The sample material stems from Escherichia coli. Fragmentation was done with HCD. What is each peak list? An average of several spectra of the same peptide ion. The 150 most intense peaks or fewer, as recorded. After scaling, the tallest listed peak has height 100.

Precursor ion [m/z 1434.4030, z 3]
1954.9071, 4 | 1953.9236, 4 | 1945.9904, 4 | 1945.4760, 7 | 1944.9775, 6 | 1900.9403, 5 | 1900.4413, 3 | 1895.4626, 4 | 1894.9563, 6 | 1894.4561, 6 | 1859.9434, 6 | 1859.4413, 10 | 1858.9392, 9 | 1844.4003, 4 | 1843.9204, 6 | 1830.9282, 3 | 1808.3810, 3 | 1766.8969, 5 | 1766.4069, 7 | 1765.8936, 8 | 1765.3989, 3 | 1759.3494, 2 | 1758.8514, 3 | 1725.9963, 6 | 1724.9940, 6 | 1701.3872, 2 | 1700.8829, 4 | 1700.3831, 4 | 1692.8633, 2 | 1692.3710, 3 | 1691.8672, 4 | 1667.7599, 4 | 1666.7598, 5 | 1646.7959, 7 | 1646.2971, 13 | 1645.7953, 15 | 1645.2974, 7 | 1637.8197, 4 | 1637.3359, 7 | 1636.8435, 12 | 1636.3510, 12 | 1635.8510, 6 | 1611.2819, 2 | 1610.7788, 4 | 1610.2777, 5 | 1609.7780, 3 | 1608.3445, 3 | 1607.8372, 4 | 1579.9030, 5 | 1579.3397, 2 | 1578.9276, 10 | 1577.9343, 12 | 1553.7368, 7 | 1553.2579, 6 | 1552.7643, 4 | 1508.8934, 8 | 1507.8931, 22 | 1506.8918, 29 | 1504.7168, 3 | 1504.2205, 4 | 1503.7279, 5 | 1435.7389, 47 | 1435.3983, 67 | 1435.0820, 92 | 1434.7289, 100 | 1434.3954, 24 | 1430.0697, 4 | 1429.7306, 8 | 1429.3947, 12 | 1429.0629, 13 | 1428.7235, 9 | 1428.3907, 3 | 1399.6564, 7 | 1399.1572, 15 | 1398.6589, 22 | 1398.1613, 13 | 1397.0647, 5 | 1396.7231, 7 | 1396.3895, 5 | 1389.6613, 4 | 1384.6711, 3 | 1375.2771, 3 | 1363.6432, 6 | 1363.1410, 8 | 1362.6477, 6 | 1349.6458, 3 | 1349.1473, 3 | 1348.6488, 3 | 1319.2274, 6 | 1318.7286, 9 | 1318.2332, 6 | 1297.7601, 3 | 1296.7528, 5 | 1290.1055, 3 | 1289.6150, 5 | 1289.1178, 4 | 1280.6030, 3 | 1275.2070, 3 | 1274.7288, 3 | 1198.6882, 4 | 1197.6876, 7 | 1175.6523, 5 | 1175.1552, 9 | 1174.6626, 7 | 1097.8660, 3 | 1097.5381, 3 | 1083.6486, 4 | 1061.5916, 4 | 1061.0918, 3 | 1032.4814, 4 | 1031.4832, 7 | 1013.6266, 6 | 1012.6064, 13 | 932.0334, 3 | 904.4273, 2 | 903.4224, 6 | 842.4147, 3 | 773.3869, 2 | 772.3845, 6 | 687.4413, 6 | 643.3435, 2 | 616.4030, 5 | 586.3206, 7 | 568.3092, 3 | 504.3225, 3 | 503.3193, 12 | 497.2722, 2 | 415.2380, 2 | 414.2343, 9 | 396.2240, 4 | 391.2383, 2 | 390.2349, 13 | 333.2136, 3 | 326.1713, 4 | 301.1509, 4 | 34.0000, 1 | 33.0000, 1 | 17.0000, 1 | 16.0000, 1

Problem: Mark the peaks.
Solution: 333.2136 -> y3 | 390.2349 -> y4 | 503.3193 -> y5 | 616.4030 -> y6 | 687.4413 -> y7 | 1012.6064 -> y10 | 1083.6486 -> y11 | 1197.6876 -> y12 | 1296.7528 -> y13 | 1506.8918 -> y15 | 1577.9343 -> y16 | 1724.9940 -> y17 | 1061.0918 -> y21²⁺ | 1174.6626 -> y24²⁺ | 1318.2332 -> y27²⁺ | 1635.8510 -> y33²⁺ | 1765.3989 -> y35²⁺ | 301.1509 -> b3 | 414.2343 -> b4 | 586.3206 -> b6 | 643.3435 -> b7 | 772.3845 -> b8 | 903.4224 -> b9 | 1031.4832 -> b10 | 1666.7598 -> b16 | 1953.9236 -> b19 | 1289.1178 -> b26²⁺ | 1362.6477 -> b27²⁺ | 1398.1613 -> b28²⁺ | 1552.7643 -> b31²⁺ | 1609.7780 -> b32²⁺ | 1645.2974 -> b33²⁺ | 396.2240 -> b4-H2O | 497.2722 -> b5-H2O | 568.3092 -> b6-H2O | 1280.6030 -> b26-NH3²⁺ | 1389.6613 -> b28-NH3²⁺ | 1428.3907 -> precursor-H2O³⁺ | 1428.7235 -> precursor-NH3³⁺ | 1434.3954 -> precursor³⁺ | 326.1713 -> internal-PEV | 391.2383 -> y4+i | 415.2380 -> b4+i | 504.3225 -> y5+i | 773.3869 -> b8+i | 904.4273 -> b9+i | 1013.6266 -> y10+i | 1032.4814 -> b10+i | 1061.5916 -> y21²⁺+i | 1175.1552 -> y24²⁺+i | 1175.6523 -> y24²⁺+2i | 1198.6882 -> y12+i | 1289.6150 -> b26²⁺+i | 1290.1055 -> b26²⁺+2i | 1297.7601 -> y13+i | 1318.7286 -> y27²⁺+i | 1319.2274 -> y27²⁺+2i | 1363.1410 -> b27²⁺+i | 1363.6432 -> b27²⁺+2i | 1398.6589 -> b28²⁺+i | 1399.1572 -> b28²⁺+2i | 1399.6564 -> b28²⁺+3i | 1429.0629 -> precursor-NH3³⁺+i | 1429.3947 -> precursor-NH3³⁺+2i | 1429.7306 -> precursor-NH3³⁺+3i | 1434.7289 -> precursor³⁺+i | 1435.0820 -> precursor³⁺+2i | 1435.3983 -> precursor³⁺+3i | 1507.8931 -> y15+i | 1508.8934 -> y15+2i | 1553.2579 -> b31²⁺+i | 1553.7368 -> b31²⁺+2i | 1578.9276 -> y16+i | 1610.2777 -> b32²⁺+i | 1610.7788 -> b32²⁺+2i | 1611.2819 -> b32²⁺+3i | 1636.3510 -> y33²⁺+i | 1636.8435 -> y33²⁺+2i | 1637.3359 -> y33²⁺+3i | 1645.7953 -> b33²⁺+i | 1646.2971 -> b33²⁺+2i | 1646.7959 -> b33²⁺+3i | 1667.7599 -> b16+i | 1725.9963 -> y17+i | 1765.8936 -> y35²⁺+i | 1766.4069 -> y35²⁺+2i | 1766.8969 -> y35²⁺+3i | 1954.9071 -> b19+i

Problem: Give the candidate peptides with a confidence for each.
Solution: DGKLTAGEMQGGC[Carbamidomethyl]FTISSIGGLGTTHFAPIVNAPEVAILGVSK
Confidence: near certain
Could also be: -

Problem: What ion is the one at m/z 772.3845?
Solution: It is b8 at m/z 772.3845: the first 8 residues (DGKLTAGE), charge 1+.

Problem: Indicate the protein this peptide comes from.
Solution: Dihydrolipoyllysine-residue acetyltransferase component of pyruvate dehydrogenase complex (aceF, P06959), residues 535 to 577.

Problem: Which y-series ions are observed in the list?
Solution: y3, y4, y5, y6, y7, y10, y11, y12, y13, y15, y16, y17, y21, y24, y27, y33 and y35.

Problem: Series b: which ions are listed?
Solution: b3, b4, b6, b7, b8, b9, b10, b16, b19, b26, b27, b28, b31, b32 and b33.